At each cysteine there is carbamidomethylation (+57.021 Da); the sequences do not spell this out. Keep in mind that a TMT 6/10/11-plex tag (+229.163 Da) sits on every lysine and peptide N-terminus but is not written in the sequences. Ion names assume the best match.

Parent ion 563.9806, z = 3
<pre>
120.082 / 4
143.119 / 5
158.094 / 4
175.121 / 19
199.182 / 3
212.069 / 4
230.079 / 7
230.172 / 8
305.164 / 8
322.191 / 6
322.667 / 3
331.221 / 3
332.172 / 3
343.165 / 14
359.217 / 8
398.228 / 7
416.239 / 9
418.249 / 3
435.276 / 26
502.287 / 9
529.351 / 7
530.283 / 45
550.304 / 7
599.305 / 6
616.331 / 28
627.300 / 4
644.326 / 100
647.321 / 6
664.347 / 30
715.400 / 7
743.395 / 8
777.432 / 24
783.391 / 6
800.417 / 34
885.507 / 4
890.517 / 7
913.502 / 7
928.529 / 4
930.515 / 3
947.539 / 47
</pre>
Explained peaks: 175.121 (y1 +R); 322.191 (y2 +F); 435.276 (y3 +L); 550.304 (y4 +D); 664.347 (y5 +N); 777.432 (y6 +I); 890.517 (y7 +L); 947.539 (y8 +G); 359.217 (b1 +E); 416.239 (b2 +G); 530.283 (b3 +N); 644.326 (b4 +N); 743.395 (b5 +V); 800.417 (b6 +G); 913.502 (b7 +L); 158.094 (y1-17); 305.164 (y2-17); 418.249 (y3-17); 647.321 (y5-17); 930.515 (y8-17); 398.228 (b2-18); 627.300 (b4-17); 783.391 (b6-17); 331.221 (a1); 502.287 (a3); 616.331 (a4); 715.400 (a5); 885.507 (a7); 230.079 (int. ND); 343.165 (int. IND); 120.082 (immonium F); 230.172 (intact tag)
Likeliest peptide: EGNNVGLINDLFR (99%)
Modified residues: only the fixed ones; Elemental formula: C71[13C]4H121N20[15N]O23; Monoisotopic mass: 1688.9049 Da; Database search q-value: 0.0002; Precursor neutral mass: 1688.920 Da

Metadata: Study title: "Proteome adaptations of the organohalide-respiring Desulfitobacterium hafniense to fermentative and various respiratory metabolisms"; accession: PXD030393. Derived from Desulfitobacterium hafniense DCB-2. Experimental condition: strain: DCB-2; material: cells; extract: OFF-Gel peptide fraction; fraction: 01. The digestion used trypsin. Note that the data were acquired on Orbitrap Fusion Lumos with HCD fragmentation.